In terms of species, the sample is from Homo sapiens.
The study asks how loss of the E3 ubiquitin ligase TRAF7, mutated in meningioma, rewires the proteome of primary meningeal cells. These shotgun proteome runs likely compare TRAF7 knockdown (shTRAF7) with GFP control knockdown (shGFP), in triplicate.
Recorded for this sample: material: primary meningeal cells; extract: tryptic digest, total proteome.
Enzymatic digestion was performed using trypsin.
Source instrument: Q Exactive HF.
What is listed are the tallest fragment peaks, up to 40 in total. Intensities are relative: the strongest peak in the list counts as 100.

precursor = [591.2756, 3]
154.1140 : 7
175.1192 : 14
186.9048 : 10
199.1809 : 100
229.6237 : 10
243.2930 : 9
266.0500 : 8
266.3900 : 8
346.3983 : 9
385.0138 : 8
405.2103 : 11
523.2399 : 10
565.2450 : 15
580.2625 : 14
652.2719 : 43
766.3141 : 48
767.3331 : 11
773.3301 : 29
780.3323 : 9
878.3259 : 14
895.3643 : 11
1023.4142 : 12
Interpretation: IIHRNDGAENSC[Carbamidomethyl]TER
Confidence: confident, 99%
Mods: carbamidomethylation on C12; Elemental formula: C69H114N26O27S; Monoisotopic mass: 1770.8067 Da; Bonds covered: 8 of 14; Observed mass: 1770.805 Da; Order taken from the database: H3-D6, G7-A8, T13-E14
Peak annotations: 175.1192: y1+ | 405.2103: y3+ | 565.2450: y4+ | 652.2719: y5+ | 766.3141: y6+ | 895.3643: y7+ | 1023.4142: y9+ | 773.3301: y13++ | 878.3259: y7-NH3+ | 199.1809: a2+ | 523.2399: int HRND